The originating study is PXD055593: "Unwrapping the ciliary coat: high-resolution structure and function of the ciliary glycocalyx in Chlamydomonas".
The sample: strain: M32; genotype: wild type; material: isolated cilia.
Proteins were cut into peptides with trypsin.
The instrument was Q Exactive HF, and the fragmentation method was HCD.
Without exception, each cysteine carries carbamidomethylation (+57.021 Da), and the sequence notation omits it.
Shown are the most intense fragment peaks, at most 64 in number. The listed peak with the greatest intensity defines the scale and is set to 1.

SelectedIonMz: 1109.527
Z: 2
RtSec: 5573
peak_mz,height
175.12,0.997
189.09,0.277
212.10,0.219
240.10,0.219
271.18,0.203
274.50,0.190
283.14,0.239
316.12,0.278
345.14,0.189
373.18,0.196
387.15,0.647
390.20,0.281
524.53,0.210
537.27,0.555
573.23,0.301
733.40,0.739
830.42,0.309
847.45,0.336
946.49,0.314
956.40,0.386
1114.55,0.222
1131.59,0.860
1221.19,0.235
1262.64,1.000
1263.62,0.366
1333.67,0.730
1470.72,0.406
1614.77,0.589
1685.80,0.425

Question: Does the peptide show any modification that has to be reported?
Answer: Negative.

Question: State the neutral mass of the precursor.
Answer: By the relation M = (m/z − 1.00728) × 2, M is 2217.039 Da.

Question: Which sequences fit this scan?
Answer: TSSEQAGSHAMGQVNPNAYLR
Probability correct: 99%
Runners-up: -

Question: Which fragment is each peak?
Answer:
| m/z | ion |
|---|---|
| 175.12 | y1 |
| 733.40 | y6 |
| 847.45 | y7 |
| 946.49 | y8 |
| 1131.59 | y10 |
| 1262.64 | y11 |
| 1333.67 | y12 |
| 1470.72 | y13 |
| 1614.77 | y15 |
| 1685.80 | y16 |
| 189.09 | b2 |
| 956.40 | b10 |
| 271.18 | y2-NH3 |
| 830.42 | y7-NH3 |
| 1114.55 | y10-NH3 |
| 387.15 | b4-H2O |
| 212.10 | internal-NP |
| 283.14 | internal-PNA |
| 345.14 | internal-SEQ |

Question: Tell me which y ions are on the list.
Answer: y1, y6, y7, y8, y10, y11, y12, y13, y15 and y16.

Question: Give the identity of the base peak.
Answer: Peak m/z 1262.64 -> y11: the last 11 residues (MGQVNPNAYLR), charge 1+.

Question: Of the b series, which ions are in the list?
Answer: b2 and b10.